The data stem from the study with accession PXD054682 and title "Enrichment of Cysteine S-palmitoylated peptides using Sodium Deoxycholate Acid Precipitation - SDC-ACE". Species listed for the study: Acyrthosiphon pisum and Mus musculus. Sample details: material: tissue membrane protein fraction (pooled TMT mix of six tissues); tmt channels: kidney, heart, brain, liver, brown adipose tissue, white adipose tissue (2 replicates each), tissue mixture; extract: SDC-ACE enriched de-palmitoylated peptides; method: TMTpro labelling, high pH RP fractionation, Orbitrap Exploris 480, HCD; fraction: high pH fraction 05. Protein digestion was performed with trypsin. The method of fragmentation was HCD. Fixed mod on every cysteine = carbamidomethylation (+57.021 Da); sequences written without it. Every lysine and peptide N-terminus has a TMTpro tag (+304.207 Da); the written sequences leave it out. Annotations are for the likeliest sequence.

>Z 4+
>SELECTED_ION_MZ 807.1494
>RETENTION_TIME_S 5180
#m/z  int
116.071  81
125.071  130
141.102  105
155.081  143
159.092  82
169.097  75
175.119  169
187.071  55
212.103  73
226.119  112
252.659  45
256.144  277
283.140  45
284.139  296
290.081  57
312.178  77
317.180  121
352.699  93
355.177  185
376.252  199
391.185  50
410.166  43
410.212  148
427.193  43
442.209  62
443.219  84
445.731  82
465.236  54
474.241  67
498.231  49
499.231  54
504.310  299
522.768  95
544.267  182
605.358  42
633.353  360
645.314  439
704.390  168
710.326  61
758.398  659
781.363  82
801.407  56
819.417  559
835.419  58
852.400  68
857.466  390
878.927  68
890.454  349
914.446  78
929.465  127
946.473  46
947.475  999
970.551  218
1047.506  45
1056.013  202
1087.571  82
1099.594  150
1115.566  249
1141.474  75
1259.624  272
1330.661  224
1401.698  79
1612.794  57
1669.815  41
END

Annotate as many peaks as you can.
  175.12 y1 +R
  312.18 y2 +H
  443.22 y3 +M
  544.27 y4 +T
  645.31 y5 +T
  758.40 y6 +L
  857.47 y7 +V
  970.55 y8 +L
  1099.59 y9 +E
  1259.62 y10 +C
  1330.66 y11 +A
  1401.70 y12 +A
  1612.79 y14 +PN
  1669.82 y15 +G
  835.42 y15²⁺
  878.93 y16²⁺ +S
  914.45 y17²⁺ +A
  1056.01 y19²⁺ +PW
  376.25 b1 +A
  504.31 b2 +Q
  633.35 b3 +E
  704.39 b4 +A
  819.42 b5 +D
  890.45 b6 +A
  947.48 b7 +G
  1115.57 b9 +PA
  1047.51 y19-NH3²⁺
  801.41 b5-H2O
  929.47 b7-H2O
  605.36 a3
  1087.57 a9
  141.10 int PA-CO
  155.08 int GP
  169.10 int PA
  187.07 int AD
  212.10 int PN
  226.12 int AGP
  256.14 int PW-CO
  283.14 int PNA
  284.14 int PW
  290.08 int CE
  355.18 int APW
  442.21 int PWAS
  499.23 int PWASG
  159.09 immonium W

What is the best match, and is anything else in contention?
AQEADAGPAPWASGPNAACELVLTTMHR
ID confidence: high

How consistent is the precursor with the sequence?
The error is +0.5 ppm relative to the theoretical m/z of 807.1490.

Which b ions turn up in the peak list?
b1, b2, b3, b4, b5, b6, b7 and b9.

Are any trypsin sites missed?
No missed sites.

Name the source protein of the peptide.
Rab11 family-interacting protein 5 (Rab11fip5, Q8R361, Mus musculus), residues 88 to 115.